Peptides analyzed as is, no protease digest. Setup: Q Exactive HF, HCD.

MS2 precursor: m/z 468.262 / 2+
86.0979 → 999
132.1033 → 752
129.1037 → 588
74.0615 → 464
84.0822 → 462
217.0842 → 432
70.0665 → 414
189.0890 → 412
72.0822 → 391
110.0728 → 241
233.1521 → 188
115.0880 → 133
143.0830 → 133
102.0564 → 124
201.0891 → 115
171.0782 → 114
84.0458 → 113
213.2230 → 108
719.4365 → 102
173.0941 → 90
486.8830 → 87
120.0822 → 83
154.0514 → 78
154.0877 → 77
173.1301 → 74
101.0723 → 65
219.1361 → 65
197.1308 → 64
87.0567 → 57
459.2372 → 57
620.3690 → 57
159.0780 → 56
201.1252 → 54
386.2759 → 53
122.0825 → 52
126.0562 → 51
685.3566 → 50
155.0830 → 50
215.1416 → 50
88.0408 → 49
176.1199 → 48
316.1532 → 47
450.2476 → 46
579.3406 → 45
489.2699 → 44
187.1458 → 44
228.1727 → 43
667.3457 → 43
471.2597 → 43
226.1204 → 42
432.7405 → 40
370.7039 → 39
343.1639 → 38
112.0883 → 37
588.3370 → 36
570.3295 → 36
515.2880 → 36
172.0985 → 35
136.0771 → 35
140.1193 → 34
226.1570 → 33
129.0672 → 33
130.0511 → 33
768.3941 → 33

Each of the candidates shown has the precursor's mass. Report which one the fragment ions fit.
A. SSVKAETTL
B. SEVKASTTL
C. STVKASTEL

SEVKASTTL, candidate B. Number of matched b and y ions: 2 for A, 7 for B and 2 for C.

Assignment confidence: 0.99
Ion assignments:
  86.0979 imm L/I
  132.1033 y1
  74.0615 imm T
  84.0822 imm K-17
  217.0842 b2
  189.0890 a2
  72.0822 imm V
  233.1521 y2
  102.0564 imm E
  84.0458 imm E-18
  719.4365 y7
  620.3690 y6
  159.0780 AS internal
  685.3566 b7-18
  215.1416 y2-18
  316.1532 b3
  228.1727 VK internal
  515.2880 b5